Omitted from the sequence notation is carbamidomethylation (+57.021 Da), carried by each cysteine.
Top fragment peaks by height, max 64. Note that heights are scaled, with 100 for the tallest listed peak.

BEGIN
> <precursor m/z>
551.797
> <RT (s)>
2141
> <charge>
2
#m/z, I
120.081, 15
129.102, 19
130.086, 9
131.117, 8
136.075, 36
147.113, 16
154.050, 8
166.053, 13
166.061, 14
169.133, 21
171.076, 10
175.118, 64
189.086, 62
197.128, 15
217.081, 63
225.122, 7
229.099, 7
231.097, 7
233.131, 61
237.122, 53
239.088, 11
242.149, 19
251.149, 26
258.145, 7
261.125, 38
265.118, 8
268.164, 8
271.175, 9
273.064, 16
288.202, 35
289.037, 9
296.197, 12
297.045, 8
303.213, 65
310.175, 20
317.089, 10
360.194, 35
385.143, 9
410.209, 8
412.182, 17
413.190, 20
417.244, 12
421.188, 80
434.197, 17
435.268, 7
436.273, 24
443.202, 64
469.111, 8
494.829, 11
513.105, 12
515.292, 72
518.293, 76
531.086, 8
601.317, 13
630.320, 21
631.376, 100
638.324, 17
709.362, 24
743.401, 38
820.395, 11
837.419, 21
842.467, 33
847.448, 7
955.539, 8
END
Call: M[Oxidation]LVIDPDKR 0.99
Chemical formula: C47H83N13O15S | Monoisotopic mass: 1101.5852 Da | Intensity explained: 29% | Source protein: Mitogen-activated protein kinase 9 (MAPK9, P45984) | Protein positions: 301-309 | Species: Homo sapiens | Order not fixed by the main ion series: M1-L2, P6-D7
Assignments: {"y1": 175.118, "y2": 303.213, "y4": 515.292, "y5": 630.320, "y6": 743.401, "y7": 842.467, "b2": 261.125, "b3": 360.194, "b2-CH4SO": 197.128, "b3-CH4SO": 296.197, "a2": 233.131}

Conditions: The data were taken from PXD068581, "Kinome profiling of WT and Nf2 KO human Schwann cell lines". The sample comes from Homo sapiens. Proteolysis: trypsin. Data were collected with HCD fragmentation on Q Exactive HF.